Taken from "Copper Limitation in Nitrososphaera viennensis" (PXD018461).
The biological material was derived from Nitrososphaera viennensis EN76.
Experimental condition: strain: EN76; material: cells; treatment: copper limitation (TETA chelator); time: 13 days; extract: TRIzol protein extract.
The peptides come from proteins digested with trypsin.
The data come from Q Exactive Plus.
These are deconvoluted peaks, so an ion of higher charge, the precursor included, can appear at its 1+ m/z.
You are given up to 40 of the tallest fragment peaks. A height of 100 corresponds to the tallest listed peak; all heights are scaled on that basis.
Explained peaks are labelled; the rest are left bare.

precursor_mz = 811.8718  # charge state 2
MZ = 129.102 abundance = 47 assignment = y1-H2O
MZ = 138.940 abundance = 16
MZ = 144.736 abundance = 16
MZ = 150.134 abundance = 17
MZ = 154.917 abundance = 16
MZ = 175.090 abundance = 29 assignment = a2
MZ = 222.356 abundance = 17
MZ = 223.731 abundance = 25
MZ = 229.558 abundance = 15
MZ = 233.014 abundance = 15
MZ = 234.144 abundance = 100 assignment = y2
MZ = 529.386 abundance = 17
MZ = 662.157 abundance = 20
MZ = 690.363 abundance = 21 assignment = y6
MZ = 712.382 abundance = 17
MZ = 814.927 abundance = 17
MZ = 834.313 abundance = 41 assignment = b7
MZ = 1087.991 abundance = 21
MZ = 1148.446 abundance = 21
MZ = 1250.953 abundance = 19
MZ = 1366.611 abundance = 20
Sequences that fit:
1) AMESHDYVVLEDSK, 60%
2) anything else, 40%
Precursor neutral mass: 1621.729 Da